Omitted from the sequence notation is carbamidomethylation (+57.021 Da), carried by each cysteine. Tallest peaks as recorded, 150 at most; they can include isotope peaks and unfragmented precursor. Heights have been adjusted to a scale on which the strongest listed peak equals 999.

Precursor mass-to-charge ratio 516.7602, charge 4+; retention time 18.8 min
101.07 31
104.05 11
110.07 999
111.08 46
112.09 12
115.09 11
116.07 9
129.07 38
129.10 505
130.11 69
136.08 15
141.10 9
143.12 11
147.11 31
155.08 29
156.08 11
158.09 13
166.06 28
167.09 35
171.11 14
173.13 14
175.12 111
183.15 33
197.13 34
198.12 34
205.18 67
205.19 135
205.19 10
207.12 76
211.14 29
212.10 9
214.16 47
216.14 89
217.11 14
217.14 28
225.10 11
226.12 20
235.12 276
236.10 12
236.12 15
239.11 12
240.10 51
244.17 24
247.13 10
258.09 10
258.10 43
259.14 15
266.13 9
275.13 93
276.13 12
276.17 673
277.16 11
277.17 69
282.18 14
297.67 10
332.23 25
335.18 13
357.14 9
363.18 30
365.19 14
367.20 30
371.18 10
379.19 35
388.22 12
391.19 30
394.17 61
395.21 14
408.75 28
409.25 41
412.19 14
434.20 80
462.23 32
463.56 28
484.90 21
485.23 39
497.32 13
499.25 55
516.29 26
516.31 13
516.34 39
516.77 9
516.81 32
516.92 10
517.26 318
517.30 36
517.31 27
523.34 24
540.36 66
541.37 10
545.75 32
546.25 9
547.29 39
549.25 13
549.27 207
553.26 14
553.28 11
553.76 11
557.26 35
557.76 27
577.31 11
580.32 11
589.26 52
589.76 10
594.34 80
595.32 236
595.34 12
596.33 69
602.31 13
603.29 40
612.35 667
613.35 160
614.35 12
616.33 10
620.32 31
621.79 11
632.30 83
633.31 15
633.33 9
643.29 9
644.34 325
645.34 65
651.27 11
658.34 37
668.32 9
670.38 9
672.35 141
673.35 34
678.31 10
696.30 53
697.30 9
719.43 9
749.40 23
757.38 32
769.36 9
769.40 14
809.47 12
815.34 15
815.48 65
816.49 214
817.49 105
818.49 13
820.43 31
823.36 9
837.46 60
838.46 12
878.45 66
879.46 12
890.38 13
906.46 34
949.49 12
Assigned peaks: {"175.12": "y1 +R", "276.17": "y2 +T", "391.19": "y3 +D", "462.23": "y4 +A", "549.27": "y5 +S", "696.30": "y6 +M(ox)", "890.38": "y8 +GH", "545.75": "y10^2 +SL", "678.31": "y13^2 +GAH", "484.90": "y14^3 +P", "497.32": "b4", "612.35": "b5 +D", "837.46": "b8 +PGA", "616.33": "b12^2", "158.09": "y1-17", "259.14": "y2-17", "632.30": "y6-64", "769.36": "y7-64", "594.34": "b5-18", "595.32": "b5-17", "297.67": "b5-18^2", "749.40": "b7-17", "820.43": "b8-17", "101.07": "a1", "214.16": "a2", "809.47": "a8", "129.07": "GA internal", "143.12": "LG-28 internal", "155.08": "PG internal", "171.11": "LG internal", "225.10": "HS internal", "226.12": "PGA internal", "266.13": "GAH internal", "363.18": "PGAH internal", "395.21": "HSLG internal", "104.05": "immonium M", "110.07": "immonium H", "112.09": "immonium R-17", "111.08": "immonium H isotope", "277.17": "y2 isotope", "546.25": "y10^2 isotope", "595.34": "b5-18 isotope", "596.33": "b5-17 isotope", "613.35": "b5 isotope", "614.35": "b5 2nd isotope", "633.31": "y6-64 isotope", "697.30": "y6 isotope", "838.46": "b8 isotope"}
Call: QIVRDPGAHSLGHM(ox)SADTR
ID confidence: high
Chemical formula: C84H138N30O29S
Calculated monoisotopic mass: 2062.9967 Da
Error: +7.3 ppm
Intensity explained: 48%
Bonds covered: 13 of 18
From protein: Transcription factor 20 (TCF20, Q9UGU0)
Protein positions: 875-893
Measured neutral mass: 2063.012 Da
Order not fixed by the main ion series: Q1-R4, G7-A8, S10-L11

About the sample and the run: Sample organism: Homo sapiens. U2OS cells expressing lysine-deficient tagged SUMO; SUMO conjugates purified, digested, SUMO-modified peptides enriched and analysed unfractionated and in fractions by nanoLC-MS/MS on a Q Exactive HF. Sample details: strain: U2OS; material: cells; method: Q Exactive HF; fraction: F2. Peptides were produced with trypsin as the protease. Fragmentation mode: HCD.